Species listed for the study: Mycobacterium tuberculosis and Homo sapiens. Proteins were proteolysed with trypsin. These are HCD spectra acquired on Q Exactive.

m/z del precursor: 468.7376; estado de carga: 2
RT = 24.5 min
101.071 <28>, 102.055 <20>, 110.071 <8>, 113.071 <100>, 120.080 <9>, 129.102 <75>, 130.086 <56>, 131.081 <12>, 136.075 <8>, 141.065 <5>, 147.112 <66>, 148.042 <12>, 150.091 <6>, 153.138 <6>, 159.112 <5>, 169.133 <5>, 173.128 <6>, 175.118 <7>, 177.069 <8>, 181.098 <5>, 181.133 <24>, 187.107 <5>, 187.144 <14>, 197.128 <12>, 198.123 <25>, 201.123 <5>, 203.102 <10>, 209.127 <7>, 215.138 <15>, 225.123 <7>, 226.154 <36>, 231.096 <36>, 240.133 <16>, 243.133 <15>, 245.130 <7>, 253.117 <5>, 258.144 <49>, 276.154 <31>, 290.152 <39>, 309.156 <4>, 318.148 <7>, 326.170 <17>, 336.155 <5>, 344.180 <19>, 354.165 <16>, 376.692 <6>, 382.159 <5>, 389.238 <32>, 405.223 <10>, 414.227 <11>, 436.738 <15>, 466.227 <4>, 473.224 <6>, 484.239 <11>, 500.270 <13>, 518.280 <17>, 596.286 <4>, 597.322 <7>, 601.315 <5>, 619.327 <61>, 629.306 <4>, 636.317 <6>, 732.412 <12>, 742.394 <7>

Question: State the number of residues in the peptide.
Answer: 7 amino acid residues.

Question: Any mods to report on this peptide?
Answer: Yes, the peptide carries carbamidomethylation on the N-terminus and oxidation on M1.

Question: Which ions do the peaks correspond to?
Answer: 147.112 is y1; 276.154 is y2; 389.238 is y3; 518.280 is y4; 619.327 is y5; 732.412 is y6; 318.148 is b2; 129.102 is y1-H2O; 130.086 is y1-NH3; 258.144 is y2-H2O; 500.270 is y4-H2O; 601.315 is y5-H2O; 484.239 is b4-CH4SO; 597.322 is b5-CH4SO; 177.069 is a1; 290.152 is a2; 436.738 is p-CH4SO 2+; 326.170 is int. LTE-H2O; 344.180 is int. LTE; 473.224 is int. TELE; 102.055 is immonium E

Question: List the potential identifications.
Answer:
1. [+57.0215]-M[+15.9949]LTELEK [90%]